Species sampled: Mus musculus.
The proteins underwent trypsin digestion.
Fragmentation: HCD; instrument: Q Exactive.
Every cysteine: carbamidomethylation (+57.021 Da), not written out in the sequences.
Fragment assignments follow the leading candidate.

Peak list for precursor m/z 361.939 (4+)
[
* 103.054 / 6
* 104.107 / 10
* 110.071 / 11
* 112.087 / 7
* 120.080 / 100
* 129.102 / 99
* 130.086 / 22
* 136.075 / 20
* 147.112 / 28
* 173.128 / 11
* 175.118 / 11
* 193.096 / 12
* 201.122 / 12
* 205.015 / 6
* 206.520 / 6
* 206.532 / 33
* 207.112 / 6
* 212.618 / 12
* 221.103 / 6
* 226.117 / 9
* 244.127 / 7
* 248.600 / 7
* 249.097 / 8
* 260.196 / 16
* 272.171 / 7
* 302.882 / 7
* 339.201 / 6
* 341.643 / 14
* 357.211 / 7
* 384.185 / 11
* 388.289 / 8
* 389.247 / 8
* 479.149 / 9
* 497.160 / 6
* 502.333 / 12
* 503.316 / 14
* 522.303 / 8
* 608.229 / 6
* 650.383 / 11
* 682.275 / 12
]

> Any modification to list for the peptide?
Modifications to report: none.

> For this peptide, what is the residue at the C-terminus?
K (lysine).

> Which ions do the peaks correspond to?
imm(H) at 110.071 | imm(F) at 120.080 | y1-H2O at 129.102 | y1-NH3 at 130.086 | y1 at 147.112 | y2 at 260.196 | b6++ at 341.643 | int(DKL) at 357.211 | y3 at 388.289 | int(EHDD) at 497.160 | y4 at 503.316 | y5 at 650.383 | b6 at 682.275

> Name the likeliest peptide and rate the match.
GKEHDDIFDKLK [99%]

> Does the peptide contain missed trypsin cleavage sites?
The missed-cleavage count is 2, with no cut after K2 and K10.

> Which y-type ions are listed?
y1, y2, y3, y4 and y5.

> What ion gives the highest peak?
The ion imm(F) accounts for m/z 120.080: the immonium ion of phenylalanine.

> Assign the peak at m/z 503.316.
m/z 503.316: y4, the last 4 residues (DKLK), charge 1+.